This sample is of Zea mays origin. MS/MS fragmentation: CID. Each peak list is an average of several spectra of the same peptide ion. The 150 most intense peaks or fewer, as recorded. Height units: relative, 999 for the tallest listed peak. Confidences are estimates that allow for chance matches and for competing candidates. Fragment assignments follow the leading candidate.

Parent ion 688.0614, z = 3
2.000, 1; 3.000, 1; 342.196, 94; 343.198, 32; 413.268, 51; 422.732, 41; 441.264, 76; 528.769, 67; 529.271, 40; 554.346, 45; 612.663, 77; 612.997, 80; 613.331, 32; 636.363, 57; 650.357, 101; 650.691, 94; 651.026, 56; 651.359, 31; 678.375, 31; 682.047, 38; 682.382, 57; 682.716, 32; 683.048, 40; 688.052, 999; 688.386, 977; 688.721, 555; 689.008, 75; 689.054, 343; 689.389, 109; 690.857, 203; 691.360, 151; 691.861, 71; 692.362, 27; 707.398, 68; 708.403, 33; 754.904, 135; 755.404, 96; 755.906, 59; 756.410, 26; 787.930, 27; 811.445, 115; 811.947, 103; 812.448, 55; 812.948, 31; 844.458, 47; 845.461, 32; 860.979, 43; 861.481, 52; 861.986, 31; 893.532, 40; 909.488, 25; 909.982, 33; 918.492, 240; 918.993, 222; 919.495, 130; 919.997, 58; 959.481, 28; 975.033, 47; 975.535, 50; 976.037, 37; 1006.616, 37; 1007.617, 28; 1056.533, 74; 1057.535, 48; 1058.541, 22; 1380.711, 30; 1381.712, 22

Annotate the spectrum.
688.052 parent^3 | 688.386 parent^3+i | 688.721 parent^3+2i | 689.054 parent^3+3i | 918.492 y16^2 | 918.993 y16^2+i | 690.857 y12^2 | 691.360 y12^2+i | 754.904 y13^2 | 919.495 y16^2+2i | 811.445 y14^2 | 811.947 y14^2+i | 650.357 y17^3 | 755.404 y13^2+i | 342.196 b3 | 650.691 y17^3+i | 612.997 y16^3+i | 612.663 y16^3 | 441.264 b4 | 1056.533 y9 | 691.861 y12^2+2i | 707.398 y6 | 528.769 y9^2 | 755.906 y13^2+2i | 919.997 y16^2+3i | 636.363 y5 | 682.382 parent-17^3 | 651.026 y17^3+2i | 812.448 y14^2+2i | 861.481 y15^2+i | 413.268 a4 | 975.535 y17^2+i | 1057.535 y9+i | 844.458 y7 | 975.033 y17^2 | 554.346 b5 | 860.979 y15^2 | 422.732 y7^2 | 683.048 parent-17^3+2i | 893.532 b8 | 529.271 y9^2+i | 682.047 parent-18^3 | 1006.616 b9 | 976.037 y17^2+2i | 708.403 y6+i | 909.982 y16-17^2 | 613.331 y16^3+2i | 682.716 parent-17^3+i | 343.198 internal-LQT | 845.461 y7+i | 861.986 y15^2+2i | 812.948 y14^2+3i | 678.375 b12^2 | 651.359 y17^3+3i | 1380.711 y12 | 959.481 y8 | 1007.617 b9+i | 692.362 y12^2+3i | 756.410 y13^2+3i | 909.488 y16-18^2 | 1058.541 y9+2i | 1381.712 y12+i

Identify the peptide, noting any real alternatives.
#1 LLDVLKPNLPDHAFLQTK: 99%